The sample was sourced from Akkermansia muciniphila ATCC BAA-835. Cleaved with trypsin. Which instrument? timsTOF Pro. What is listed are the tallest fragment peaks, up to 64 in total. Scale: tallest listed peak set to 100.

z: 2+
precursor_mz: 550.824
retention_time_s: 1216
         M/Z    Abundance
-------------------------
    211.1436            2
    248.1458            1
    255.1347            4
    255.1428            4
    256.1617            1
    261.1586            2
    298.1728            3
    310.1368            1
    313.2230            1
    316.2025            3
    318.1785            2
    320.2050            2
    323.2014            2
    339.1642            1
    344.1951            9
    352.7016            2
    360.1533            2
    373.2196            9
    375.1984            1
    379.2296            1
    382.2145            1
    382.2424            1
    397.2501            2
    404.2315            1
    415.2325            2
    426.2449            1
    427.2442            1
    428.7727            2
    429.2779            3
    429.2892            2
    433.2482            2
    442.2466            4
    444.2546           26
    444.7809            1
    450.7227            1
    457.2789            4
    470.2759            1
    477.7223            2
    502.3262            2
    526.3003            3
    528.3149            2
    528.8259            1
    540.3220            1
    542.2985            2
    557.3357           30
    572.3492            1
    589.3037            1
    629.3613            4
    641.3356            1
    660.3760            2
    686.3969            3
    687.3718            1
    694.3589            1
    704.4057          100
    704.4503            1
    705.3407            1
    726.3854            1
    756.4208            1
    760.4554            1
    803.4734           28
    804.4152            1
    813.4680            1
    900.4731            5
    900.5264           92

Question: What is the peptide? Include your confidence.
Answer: {"SIPVFLATPR": 0.99}

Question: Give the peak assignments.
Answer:
internal IP	211.1436
y2-NH3	255.1428
internal FL	261.1586
b3	298.1728
y6-NH3²⁺	344.1951
y6²⁺	352.7016
y3	373.2196
b4-H2O	379.2296
b4	397.2501
y4-H2O	426.2449
y8-NH3²⁺	442.2466
y4	444.2546
internal IPVF	457.2789
b5-H2O	526.3003
internal PVFLA	528.3149
y5-NH3	540.3220
y5	557.3357
internal PVFLAT	629.3613
y6-H2O	686.3969
y6-NH3	687.3718
y6	704.4057
y7	803.4734
y8	900.5264

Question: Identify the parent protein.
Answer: Peptidase U32 (Amuc_0917, B2UQL4), residues 601 to 610.

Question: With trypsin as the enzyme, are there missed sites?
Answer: None were missed.